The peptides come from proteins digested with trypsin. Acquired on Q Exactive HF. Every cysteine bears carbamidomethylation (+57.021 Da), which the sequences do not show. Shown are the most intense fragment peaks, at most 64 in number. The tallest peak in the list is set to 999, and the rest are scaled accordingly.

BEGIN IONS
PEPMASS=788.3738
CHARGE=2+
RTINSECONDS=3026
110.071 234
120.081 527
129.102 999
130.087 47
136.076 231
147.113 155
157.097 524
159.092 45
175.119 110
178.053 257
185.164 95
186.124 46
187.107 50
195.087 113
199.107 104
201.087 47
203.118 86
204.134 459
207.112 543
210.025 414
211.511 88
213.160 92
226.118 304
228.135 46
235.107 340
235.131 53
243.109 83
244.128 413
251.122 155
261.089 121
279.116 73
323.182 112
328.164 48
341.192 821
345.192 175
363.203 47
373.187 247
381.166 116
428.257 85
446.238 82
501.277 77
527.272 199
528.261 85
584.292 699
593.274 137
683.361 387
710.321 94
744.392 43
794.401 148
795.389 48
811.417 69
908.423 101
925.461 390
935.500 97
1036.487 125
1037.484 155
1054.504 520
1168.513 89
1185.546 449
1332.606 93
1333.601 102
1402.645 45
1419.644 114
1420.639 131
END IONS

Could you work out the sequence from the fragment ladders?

A neutral mass of 1574.733 Da follows from the precursor at m/z 788.3738 with charge 2+.

Here is the y series, read from the C-terminus and starting from water plus a proton (19.018):
y1 147.113: +128.095 = K
y2 204.134: +57.021 = G
y3 341.192: +137.058 = H
y4 527.272: +186.080 = W
y5 584.292: +57.020 = G
y6 683.361: +99.069 = V
y7 811.417: +128.056 = Q
y8 925.461: +114.044 = N
y9 1054.504: +129.043 = E
y10 1185.546: +131.042 = M
y11 1332.606: +147.060 = F
y12 1419.644: +87.038 = S
Step from the last y ion to MH+: 156.10 = a mass that would fit R, or G + V

For the b series, read from the N-terminus and start from a proton (1.007):
b(n) 157.097: +156.090 = a mass that would fit R, or G + V
b(n) 244.128: +87.031 = S

Result: [156.090 Da]SFMENQVGWHGK, incomplete where a mass is shown.

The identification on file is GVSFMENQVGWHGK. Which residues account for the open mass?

156.090 Da is GV, whose residues add up to 156.090.
Its calculated mass is 1574.730 Da, and the precursor gives 1574.733.

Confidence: confident
Interpreted peaks: 129.102 (a2), 341.192 (y3), 584.292 (y5), 207.112 (int(SF-28)), 120.081 (immonium F), 157.097 (b2), 1054.504 (y9), 204.134 (y2), 1185.546 (y10), 244.128 (b3), 925.461 (y8), 683.361 (y6), 235.107 (int(SF)), 226.118 (b3-18), 373.187 (b4-18), 110.071 (immonium H), 527.272 (y4), 1037.484 (y9-17), 147.113 (y1), 251.122 (int(FM-28)), 593.274 (y10(2+)), 1420.639 (y12 iso1), 1036.487 (y9-18), 261.089 (int(ME)), 381.166 (int(GWH)), 1419.644 (y12), 195.087 (int(HG)), 323.182 (y3-18), 1333.601 (y11 iso1), 710.321 (y12(2+)), 1332.606 (y11), 1168.513 (y10-17), 243.109 (int(NQ)), 279.116 (int(FM)), 811.417 (y7), 187.107 (y2-17), 130.087 (y1-17), 186.124 (y2-18), 228.135 (int(QV)), 159.092 (immonium W)